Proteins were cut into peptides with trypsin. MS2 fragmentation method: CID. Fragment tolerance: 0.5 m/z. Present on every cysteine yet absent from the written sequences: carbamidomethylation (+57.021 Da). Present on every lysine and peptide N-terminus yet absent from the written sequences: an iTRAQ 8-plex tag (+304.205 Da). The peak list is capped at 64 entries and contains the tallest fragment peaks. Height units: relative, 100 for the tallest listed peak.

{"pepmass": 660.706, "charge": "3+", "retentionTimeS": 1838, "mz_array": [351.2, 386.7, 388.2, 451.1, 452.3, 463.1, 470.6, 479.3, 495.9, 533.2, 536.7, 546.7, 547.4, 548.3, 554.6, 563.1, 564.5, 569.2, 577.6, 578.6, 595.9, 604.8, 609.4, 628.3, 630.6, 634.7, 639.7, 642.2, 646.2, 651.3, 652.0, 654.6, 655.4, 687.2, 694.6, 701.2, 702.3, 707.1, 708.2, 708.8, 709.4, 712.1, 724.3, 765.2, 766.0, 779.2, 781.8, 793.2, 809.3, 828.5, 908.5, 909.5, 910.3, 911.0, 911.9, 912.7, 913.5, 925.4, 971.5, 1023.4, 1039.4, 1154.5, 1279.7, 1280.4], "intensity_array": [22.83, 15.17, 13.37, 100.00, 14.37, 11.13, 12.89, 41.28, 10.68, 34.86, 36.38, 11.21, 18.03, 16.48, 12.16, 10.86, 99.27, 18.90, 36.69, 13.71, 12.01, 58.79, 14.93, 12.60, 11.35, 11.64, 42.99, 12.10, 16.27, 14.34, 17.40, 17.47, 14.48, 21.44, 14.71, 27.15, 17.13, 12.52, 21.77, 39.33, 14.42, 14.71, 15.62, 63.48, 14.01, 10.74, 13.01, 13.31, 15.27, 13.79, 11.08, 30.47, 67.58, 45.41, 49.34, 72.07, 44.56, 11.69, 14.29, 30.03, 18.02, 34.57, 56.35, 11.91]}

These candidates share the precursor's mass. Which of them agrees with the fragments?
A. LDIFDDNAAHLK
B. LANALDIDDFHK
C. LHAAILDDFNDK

A, peptide LDIFDDNAAHLK. Matched b and y ions stand at 17 for A, 3 for B and 7 for C.

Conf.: very strong
Explained peaks:
mz,ion
451.1,y1
564.5,y2
701.2,y3
351.2,y3++
386.7,y4++
479.3,y6++
536.7,y7++
724.3,y10++
781.8,y11++
533.2,b2
646.2,b3
793.2,b4
908.5,b5
1023.4,b6
569.2,b7++
604.8,b8++
1279.7,b9
708.8,b10++
765.2,b11++
628.3,b3-H2O
595.9,b8-H2O++
654.6,precursor-H2O+++
452.3,y1 isotope